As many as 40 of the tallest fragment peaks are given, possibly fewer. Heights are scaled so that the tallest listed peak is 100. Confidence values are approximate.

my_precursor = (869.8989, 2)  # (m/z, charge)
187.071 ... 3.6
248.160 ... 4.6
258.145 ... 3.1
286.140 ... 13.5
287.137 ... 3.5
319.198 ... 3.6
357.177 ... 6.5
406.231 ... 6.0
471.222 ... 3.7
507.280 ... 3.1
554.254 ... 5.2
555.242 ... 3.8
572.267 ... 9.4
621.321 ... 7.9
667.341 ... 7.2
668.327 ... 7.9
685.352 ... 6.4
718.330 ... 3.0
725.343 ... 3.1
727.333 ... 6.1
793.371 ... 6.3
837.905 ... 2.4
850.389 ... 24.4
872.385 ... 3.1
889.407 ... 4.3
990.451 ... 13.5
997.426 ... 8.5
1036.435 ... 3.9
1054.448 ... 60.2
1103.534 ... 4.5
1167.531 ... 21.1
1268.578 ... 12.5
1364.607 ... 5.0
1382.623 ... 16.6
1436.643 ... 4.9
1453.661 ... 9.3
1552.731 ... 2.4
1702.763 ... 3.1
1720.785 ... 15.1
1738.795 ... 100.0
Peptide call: DAVANTLGM(ox)GGDNTSATK
Confidence in the match: highly likely
Also possible: DAVANTLGM(ox)GGDNTSTAK (less likely)
The evidence is split between these peptides.
Modifications: oxidation on M9 | Chemical formula: C68H115N21O30S | Mass error: -0.4 ppm | Share of listed intensity explained: 96% | Cleavages seen: 14 of 17
Peaks accounted for (first sequence):
- parent, 1738.80
- y11, 1054.45
- y9, 850.39
- y12, 1167.53
- y14, 1382.62
- b3, 286.14
- y11-64, 990.45
- y13, 1268.58
- b6, 572.27
- y15, 1453.66
- y10, 997.43
- y6, 621.32
- b7-17, 668.33
- b7-18, 667.34
- b4, 357.18
- b7, 685.35
- y8, 793.37
- y15^2, 727.33
- y4, 406.23
- b6-18, 554.25
- y14-18, 1364.61
- y15-17, 1436.64
- y2, 248.16
- y12-64, 1103.53
- b9, 889.41
- y11-18, 1036.44
- b6-17, 555.24
- b5, 471.22
- b2, 187.07
- y3, 319.20
- int. ANT, 287.14
- y5, 507.28
- b8-17, 725.34
- b9-17, 872.39
- a3, 258.15
- y7-18, 718.33
- parent-64^2, 837.91
- y16, 1552.73

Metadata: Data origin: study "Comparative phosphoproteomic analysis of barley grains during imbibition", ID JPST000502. Sample details: organism: Hordeum vulgare; strain: Golden Promise; material: embryo; extract: phosphopeptide enrichment (HAMMOC, titania). Peptides were produced with trypsin as the protease. Acquisition instrument: TripleTOF 5600.